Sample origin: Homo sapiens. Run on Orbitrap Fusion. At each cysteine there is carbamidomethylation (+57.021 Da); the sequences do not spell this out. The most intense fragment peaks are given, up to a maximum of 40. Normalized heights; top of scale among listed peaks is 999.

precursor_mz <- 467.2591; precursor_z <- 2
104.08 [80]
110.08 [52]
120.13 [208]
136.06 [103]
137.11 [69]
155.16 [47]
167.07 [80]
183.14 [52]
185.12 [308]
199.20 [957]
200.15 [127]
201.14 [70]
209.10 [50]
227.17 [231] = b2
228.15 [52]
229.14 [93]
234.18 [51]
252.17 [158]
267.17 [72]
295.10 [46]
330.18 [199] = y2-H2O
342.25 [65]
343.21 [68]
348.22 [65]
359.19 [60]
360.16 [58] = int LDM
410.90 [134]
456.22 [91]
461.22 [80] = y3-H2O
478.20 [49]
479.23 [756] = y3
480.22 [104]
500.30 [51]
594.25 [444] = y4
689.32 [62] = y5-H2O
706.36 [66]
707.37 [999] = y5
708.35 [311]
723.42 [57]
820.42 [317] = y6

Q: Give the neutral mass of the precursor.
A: The expression (m/z − 1.00728) × 2 evaluates to 932.504 Da.

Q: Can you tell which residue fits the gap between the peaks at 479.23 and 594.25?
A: Spacing 115.02 -> aspartate (D), residue mass 115.03.

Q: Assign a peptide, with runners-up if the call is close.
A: LLLDMYR(+10) (near certain)

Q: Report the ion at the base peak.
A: Peak m/z 707.37 -> y5: the last 5 residues (LDMYR), charge 1+.

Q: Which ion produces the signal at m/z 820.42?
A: Peak at m/z 820.42, assigned y6: the last 6 residues (LLDMYR), charge 1+.

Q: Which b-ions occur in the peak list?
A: b2.